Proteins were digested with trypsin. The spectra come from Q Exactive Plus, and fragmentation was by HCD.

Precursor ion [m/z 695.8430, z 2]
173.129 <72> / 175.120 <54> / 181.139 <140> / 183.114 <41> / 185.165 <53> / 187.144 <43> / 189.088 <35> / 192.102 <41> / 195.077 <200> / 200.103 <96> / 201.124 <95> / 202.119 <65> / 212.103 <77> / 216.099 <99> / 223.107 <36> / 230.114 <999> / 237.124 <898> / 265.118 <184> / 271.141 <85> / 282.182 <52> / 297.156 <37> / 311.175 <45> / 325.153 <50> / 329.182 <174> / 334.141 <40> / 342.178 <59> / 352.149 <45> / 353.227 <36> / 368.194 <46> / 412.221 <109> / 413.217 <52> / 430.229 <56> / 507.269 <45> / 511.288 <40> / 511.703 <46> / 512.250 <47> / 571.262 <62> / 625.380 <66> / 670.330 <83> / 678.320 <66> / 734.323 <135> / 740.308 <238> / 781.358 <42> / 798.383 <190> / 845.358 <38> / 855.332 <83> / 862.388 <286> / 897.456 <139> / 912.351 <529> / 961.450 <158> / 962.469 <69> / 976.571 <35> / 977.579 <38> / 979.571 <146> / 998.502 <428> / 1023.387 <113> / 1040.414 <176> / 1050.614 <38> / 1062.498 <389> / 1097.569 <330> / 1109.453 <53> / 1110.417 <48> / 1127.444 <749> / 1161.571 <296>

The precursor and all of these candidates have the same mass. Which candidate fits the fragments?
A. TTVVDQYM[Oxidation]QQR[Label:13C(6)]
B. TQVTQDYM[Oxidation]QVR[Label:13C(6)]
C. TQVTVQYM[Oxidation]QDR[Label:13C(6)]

It's C: TQVTVQYM[Oxidation]QDR[Label:13C(6)]. Matching b and y ions: 1 for A, 7 for B and 10 for C.

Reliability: almost certain, 99%
Identified fragments: 230.114 b2, 998.502 y8-CH4SO, 1062.498 y8, 1097.569 y9-CH4SO, 1161.571 y9, 862.388 y6, 798.383 y6-CH4SO, 329.182 b3, 961.450 y7, 181.139 y1, 897.456 y7-CH4SO, 734.323 y5, 412.221 b4-H2O, 670.330 y5-CH4SO, 212.103 b2-H2O, 202.119 a2, 571.262 y4, 430.229 b4, 311.175 b3-H2O, 511.288 b5-H2O, 845.358 y6-NH3